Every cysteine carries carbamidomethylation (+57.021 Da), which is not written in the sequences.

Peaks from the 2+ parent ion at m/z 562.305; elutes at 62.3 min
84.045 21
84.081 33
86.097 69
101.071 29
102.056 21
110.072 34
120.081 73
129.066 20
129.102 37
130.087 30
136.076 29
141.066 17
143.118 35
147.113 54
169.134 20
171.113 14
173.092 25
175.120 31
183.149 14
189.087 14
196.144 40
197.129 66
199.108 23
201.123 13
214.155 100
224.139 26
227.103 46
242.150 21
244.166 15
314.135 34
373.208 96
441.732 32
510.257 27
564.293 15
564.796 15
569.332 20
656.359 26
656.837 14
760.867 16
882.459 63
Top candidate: QLPESPVPEK 99%
Elemental formula: C50H82N12O17; Calculated mass: 1122.5921 Da; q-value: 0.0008; Protein match: Reticulon-like protein (ret-1, G5EDI2); Residues: 2914-2923; Organism: Caenorhabditis elegans; Residues whose order the peaks leave open: Q1-L2, P3-E4, P6-V7, P8-E9
Peak labels:
84.045 21 E-H2O immonium
84.081 33 K-NH3 immonium
86.097 69 L/I immonium
101.071 29 a1
102.056 21 E immonium
110.072 34 ?
120.081 73 ?
129.066 20 ?
129.102 37 y1-H2O
130.087 30 y1-NH3
136.076 29 ?
141.066 17 ?
143.118 35 ?
147.113 54 y1
169.134 20 int PV-CO
171.113 14 ?
173.092 25 ?
175.120 31 ?
183.149 14 ?
189.087 14 ?
196.144 40 ?
197.129 66 int PV
199.108 23 int PE-CO
201.123 13 ?
214.155 100 a2
224.139 26 b2-H2O
227.103 46 int PE
242.150 21 b2
244.166 15 ?
314.135 34 int PES
373.208 96 y3
441.732 32 y8++
510.257 27 int PESPV
564.293 15 ?
564.796 15 ?
569.332 20 y5
656.359 26 y6
656.837 14 ?
760.867 16 ?
882.459 63 y8

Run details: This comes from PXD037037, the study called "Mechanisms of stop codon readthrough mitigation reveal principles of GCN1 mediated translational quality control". The study's record names Caenorhabditis elegans and Homo sapiens. Proteolysis was carried out with trypsin. For these measurements the instrument was Q Exactive HF and fragmentation was done by HCD.